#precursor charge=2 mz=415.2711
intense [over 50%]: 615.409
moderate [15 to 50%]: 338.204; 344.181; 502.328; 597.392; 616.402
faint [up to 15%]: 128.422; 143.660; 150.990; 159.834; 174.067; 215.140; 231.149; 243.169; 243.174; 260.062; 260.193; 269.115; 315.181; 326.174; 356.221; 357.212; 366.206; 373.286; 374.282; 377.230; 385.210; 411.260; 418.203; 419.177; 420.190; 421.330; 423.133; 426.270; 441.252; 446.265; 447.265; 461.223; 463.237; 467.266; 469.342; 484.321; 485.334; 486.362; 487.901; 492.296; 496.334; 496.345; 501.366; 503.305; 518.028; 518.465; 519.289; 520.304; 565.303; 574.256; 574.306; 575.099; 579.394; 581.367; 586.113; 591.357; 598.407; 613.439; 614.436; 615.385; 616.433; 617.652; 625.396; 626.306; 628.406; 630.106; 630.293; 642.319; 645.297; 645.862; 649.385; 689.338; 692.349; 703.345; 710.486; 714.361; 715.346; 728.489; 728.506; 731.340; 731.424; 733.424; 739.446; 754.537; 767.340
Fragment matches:
m/z 260.193: y2
m/z 373.286: y3
m/z 486.362: y4
m/z 615.409: y5
m/z 728.489: y6
m/z 215.140: b2
m/z 344.181: b3
m/z 243.169: y2-NH3
m/z 469.342: y4-NH3
m/z 597.392: y5-H2O
m/z 710.486: y6-H2O
m/z 326.174: b3-H2O
ID: TIELLKI, probability 90%
Mods: none | Monoisotopic mass: 828.5321 Da | Matched intensity: 36% | Organism: Chryseobacterium nematophagum | Measured neutral mass: 828.528 Da

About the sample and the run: The sample was prepared from Chryseobacterium nematophagum. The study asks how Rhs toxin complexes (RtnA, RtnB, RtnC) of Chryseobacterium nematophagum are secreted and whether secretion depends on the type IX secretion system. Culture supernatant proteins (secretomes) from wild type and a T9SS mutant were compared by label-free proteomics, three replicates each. Sample conditions: material: culture supernatant (secreted proteins); time: overnight culture; extract: TCA precipitation. Proteolytic enzyme: trypsin. Tandem mass spectra were obtained on timsTOF HT.